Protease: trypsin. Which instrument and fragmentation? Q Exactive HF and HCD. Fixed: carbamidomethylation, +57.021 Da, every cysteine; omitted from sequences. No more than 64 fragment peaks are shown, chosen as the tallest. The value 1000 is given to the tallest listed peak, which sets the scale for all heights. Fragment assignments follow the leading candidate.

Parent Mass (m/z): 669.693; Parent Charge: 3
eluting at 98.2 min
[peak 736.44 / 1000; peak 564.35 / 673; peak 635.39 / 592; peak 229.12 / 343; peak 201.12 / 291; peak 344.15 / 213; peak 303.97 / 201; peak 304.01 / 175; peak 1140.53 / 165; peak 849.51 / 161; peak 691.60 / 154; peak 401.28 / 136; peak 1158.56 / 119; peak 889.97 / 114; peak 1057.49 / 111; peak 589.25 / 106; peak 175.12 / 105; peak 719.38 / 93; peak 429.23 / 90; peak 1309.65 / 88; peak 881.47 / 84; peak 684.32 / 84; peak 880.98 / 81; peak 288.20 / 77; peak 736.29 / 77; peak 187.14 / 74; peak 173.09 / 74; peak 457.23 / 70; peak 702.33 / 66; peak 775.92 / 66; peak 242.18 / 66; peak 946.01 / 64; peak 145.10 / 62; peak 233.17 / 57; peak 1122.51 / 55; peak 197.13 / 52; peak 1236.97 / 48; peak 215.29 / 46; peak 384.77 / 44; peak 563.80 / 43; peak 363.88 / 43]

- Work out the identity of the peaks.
  175.12: y(1) +R, 288.20: y(2) +L, 401.28: y(3) +L, 564.35: y(4) +Y, 635.39: y(5) +A, 736.44: y(6) +T, 849.51: y(7) +L, 1309.65: y(11), 719.38: y(12)^2 +K, 775.92: y(13)^2 +L, 889.97: y(15)^2 +DI, 229.12: b(2) +VE, 344.15: b(3) +D, 457.23: b(4) +I, 1057.49: b(9), 1158.56: b(10) +T, 880.98: y(15)-18^2, 881.47: y(15)-17^2, 1140.53: b(10)-18, 201.12: a(2), 429.23: a(4), 145.10: TA-28 internal, 173.09: TA internal, 242.18: LK internal

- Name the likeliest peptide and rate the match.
  VEDILKDDETLTAYLLR 0.99